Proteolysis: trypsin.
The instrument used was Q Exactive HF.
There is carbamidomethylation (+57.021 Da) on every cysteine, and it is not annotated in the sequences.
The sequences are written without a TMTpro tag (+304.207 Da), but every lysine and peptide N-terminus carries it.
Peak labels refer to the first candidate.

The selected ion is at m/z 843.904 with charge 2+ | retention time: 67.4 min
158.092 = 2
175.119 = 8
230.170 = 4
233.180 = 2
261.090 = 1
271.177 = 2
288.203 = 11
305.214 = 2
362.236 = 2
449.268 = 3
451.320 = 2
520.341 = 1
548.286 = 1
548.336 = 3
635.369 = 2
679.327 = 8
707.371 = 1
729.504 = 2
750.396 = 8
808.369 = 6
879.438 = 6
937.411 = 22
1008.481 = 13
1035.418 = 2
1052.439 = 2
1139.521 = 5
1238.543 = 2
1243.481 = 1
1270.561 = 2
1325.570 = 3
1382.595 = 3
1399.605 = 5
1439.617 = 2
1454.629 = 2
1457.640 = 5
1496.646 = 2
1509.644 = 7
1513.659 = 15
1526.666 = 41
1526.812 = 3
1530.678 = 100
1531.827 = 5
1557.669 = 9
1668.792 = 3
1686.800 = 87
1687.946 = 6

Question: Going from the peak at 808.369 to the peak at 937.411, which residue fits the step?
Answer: Observed 129.042, residue mass 129.043, matched to glutamate (E).

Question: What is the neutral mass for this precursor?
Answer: Neutral mass = 2 × (m/z − 1.00728) = 1685.793 Da.

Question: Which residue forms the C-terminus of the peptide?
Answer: Arginine (R).

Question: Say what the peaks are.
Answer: y1+ = 175.119 | y2+ = 288.203 | y4+ = 548.286 | y5+ = 679.327 | y6+ = 808.369 | y7+ = 937.411 | y8+ = 1052.439 | y10+ = 1238.543 | y11+ = 1325.570 | b1+ = 362.236 | b2+ = 449.268 | b3+ = 548.336 | b4+ = 635.369 | b5+ = 750.396 | b6+ = 879.438 | b7+ = 1008.481 | b8+ = 1139.521 | b9+ = 1270.561 | b10+ = 1399.605 | y1-NH3+ = 158.092 | y2-NH3+ = 271.177 | y8-NH3+ = 1035.418 | a3+ = 520.341 | precursor+ = 1686.800 | intact tag = 305.214

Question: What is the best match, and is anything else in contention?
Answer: GSVSDEEMMELR
Certainty: very strong, 99%

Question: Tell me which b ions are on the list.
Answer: b1, b2, b3, b4, b5, b6, b7, b8, b9 and b10.

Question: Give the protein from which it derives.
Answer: Lymphocyte cytosolic protein 1 (Lcp1, A0A8I6G984), residues 96 to 107.